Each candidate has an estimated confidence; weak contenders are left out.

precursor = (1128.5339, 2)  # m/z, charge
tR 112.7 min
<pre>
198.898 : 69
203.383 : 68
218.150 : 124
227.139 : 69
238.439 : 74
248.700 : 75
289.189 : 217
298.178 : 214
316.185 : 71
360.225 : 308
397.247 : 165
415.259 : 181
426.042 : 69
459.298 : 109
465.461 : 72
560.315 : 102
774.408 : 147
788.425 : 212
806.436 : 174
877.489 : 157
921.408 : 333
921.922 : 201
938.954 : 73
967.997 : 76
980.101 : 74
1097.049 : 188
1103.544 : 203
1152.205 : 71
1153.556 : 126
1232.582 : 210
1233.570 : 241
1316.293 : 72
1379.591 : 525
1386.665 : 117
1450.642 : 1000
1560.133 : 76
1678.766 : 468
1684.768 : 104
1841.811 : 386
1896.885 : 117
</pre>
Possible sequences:
1) ITTVYK(succ)AM(ox)EDDVDEAVAAAK (confidence 99%)
Modified residues: succinylation on K6 and oxidation on M8
Bonds covered: 12 of 19
Source protein: Aldehyde dehydrogenase 5, mitochondrial (ALD5, P40047)
Protein positions: 72-91
Organism: Saccharomyces cerevisiae
Precursor neutral mass: 2255.053 Da
Order taken from the database: I1-T3, D10-V12, D13-A15, A19-K20
Matched peaks: 218.150 y(2); 289.189 y(3); 298.178 b(3)-H2O; 316.185 b(3); 360.225 y(4); 397.247 b(4)-H2O; 415.259 b(4); 459.298 y(5); 560.315 b(5)-H2O; 774.408 y(8); 788.425 b(6)-H2O; 806.436 b(6); 877.489 b(7); 921.408 y(16)²⁺; 1103.544 y(11); 1153.556 b(9); 1232.582 y(12); 1379.591 y(13); 1450.642 y(14); 1678.766 y(15); 1841.811 y(16); 1896.885 b(16)

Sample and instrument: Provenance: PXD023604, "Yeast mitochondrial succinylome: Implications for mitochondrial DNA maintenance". Sample origin: Saccharomyces cerevisiae. The sample: material: mitochondria (mitoplasts); genotype: wild type; extract: anti-succinyllysine enrichment. Proteins were proteolysed with trypsin. Instrument: LTQ Orbitrap Elite; fragmentation: HCD.